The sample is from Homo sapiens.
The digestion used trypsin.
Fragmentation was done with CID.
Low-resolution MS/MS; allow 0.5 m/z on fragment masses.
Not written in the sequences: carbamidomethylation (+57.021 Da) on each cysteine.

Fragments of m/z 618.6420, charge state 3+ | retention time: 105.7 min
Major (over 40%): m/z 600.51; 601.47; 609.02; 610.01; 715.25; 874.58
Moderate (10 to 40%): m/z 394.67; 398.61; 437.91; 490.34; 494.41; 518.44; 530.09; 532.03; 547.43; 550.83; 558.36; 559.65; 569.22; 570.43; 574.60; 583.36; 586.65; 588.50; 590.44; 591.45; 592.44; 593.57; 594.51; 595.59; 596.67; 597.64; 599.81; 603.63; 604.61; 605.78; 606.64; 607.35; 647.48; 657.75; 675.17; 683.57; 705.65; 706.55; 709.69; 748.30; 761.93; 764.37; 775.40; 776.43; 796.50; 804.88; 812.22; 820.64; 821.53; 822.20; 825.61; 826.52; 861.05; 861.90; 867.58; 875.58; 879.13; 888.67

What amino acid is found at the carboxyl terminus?
Residue: arginine (R).

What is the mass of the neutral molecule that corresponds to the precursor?
Applying (m/z − 1.00728) × 3 yields 1852.904 Da.

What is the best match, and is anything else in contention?
PDNVDAALALPAHSYSGR (prob. 0.99)

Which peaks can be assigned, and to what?
ion	m/z
y8++	437.91
y9++	494.41
y5	569.22
b12++	574.60
y14++	715.25
y15++	764.37
b8	796.50
y16++	821.53
y8	874.58
y8 isotope	875.58
y17++	879.13

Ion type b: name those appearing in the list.
b8 and b12.

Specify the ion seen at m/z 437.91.
What appears at m/z 437.91 is y8++, namely the last 8 residues (PAHSYSGR), charge 2+.